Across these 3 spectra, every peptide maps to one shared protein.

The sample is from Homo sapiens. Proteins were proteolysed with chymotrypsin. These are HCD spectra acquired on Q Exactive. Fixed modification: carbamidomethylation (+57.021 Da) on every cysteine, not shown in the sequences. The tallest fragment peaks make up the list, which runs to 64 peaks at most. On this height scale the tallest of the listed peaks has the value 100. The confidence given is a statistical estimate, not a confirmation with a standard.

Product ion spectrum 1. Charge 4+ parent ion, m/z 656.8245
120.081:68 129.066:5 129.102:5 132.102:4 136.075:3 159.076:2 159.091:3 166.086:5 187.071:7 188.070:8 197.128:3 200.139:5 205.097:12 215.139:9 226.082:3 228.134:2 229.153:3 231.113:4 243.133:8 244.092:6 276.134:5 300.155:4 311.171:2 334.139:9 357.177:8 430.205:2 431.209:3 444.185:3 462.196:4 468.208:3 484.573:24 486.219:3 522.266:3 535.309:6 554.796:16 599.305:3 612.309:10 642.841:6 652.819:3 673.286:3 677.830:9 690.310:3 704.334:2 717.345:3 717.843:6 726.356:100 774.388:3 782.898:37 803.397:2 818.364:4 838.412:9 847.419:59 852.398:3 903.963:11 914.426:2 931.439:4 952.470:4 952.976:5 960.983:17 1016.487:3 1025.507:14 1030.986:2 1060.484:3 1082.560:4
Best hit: GAFGEIENIELPMDTKTNERRGF
Match confidence: 99%
Matched peaks: 726.356 is y12²⁺; 120.081 is imm(F); 847.419 is y14²⁺; 782.898 is y13²⁺; 484.573 is y12³⁺; 960.983 is y16²⁺; 554.796 is y9²⁺; 1025.507 is y17²⁺; 205.097 is y2-H2O; 903.963 is y15²⁺; 612.309 is y10²⁺; 677.830 is y11²⁺; 215.139 is internal-EI-CO; 838.412 is y14-H2O²⁺; 334.139 is internal-FGE; 357.177 is internal-IEN; 243.133 is internal-EI; 187.071 is internal-GE; 717.843 is y12-NH3²⁺; 535.309 is y4; 244.092 is internal-EN; 129.066 is b2; 952.976 is y16-NH3²⁺ 13C; 276.134 is b3; 166.086 is y1; 200.139 is internal-NI-CO; 300.155 is internal-GEI; 952.470 is y16-NH3²⁺; 818.364 is b8; 462.196 is b5; 226.082 is internal-EN-H2O; 717.345 is y12-H2O²⁺; 1060.484 is b10; 522.266 is y13³⁺; 444.185 is b5-H2O; 774.388 is y13-NH3²⁺; 486.219 is internal-EIEN; 228.134 is internal-NI; 914.426 is b9-NH3; 159.076 is internal-GE-CO

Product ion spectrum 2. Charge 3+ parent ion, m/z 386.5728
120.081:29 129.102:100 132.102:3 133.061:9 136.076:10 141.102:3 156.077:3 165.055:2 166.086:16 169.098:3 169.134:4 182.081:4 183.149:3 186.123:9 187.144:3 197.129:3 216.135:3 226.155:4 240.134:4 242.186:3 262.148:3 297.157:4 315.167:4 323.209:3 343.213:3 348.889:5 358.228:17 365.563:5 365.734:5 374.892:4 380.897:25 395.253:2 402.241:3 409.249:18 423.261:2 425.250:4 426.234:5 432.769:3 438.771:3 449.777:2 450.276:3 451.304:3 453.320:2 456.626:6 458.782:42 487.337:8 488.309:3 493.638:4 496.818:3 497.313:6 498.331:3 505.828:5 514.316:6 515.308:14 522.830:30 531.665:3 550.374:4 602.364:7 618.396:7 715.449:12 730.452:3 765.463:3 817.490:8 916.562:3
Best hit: KGKEPPKKVF
Match confidence: 98%
Matched peaks: 120.081 is imm(F); 380.897 is precursor-NH3³⁺; 358.228 is y6²⁺; 166.086 is y1; 515.308 is y9²⁺; 715.449 is y6; 186.123 is b2; 618.396 is y5; 426.234 is b4-NH3; 297.157 is internal-GKE-H2O; 315.167 is internal-GKE; 425.250 is b4-H2O; 550.374 is internal-PPKKV; 765.463 is b7; 323.209 is internal-PPK; 438.771 is b8-NH3²⁺; 496.818 is b9²⁺; 451.304 is internal-PPKK; 169.098 is b2-NH3; 197.129 is y3²⁺; 262.148 is b5-NH3²⁺; 453.320 is internal-PKKV
Probably mixed in: LKVSKDKRAL/3 at m/z 386.58, with 132.102 is y1; 242.186 is b2; 487.337 is y4; 602.364 is y5; 730.452 is y6; 817.490 is y7; 916.562 is y8

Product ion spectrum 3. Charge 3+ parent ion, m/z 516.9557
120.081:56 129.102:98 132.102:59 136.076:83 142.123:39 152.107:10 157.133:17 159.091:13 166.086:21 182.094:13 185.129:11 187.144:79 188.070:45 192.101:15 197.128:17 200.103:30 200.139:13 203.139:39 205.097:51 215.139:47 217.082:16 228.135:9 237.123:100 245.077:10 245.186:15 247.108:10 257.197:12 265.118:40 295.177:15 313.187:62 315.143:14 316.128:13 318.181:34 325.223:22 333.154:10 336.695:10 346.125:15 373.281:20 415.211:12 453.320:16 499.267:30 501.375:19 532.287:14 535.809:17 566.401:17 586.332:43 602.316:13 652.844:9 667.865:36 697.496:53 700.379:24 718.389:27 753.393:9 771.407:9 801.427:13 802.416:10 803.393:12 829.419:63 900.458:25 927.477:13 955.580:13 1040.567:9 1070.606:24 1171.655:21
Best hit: ITYTDEEPVKKLL
Match confidence: 99%
Matched peaks: 136.076 is imm(Y); 187.144 is y3²⁺; 132.102 is y1; 697.496 is y6; 215.139 is b2; 586.332 is y10²⁺; 667.865 is y11²⁺; 718.389 is y12²⁺; 1070.606 is y9; 700.379 is b12-H2O²⁺; 325.223 is internal-PVK; 1171.655 is y10; 373.281 is y3; 501.375 is y4; 197.128 is b2-H2O; 535.809 is y9²⁺; 566.401 is internal-PVKKL; 453.320 is internal-PVKK; 245.186 is y2; 346.125 is internal-TDE; 955.580 is y8; 652.844 is b11²⁺

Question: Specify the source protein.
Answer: Heterogeneous nuclear ribonucleoprotein D-like (HNRNPDL, O14979).

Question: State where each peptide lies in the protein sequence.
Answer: KGKEPPKKVF (227-236), GAFGEIENIELPMDTKTNERRGF (254-276), ITYTDEEPVKKLL (279-291).

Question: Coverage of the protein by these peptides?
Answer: The sequence coverage is 46 of 420 residues, equal to 11%.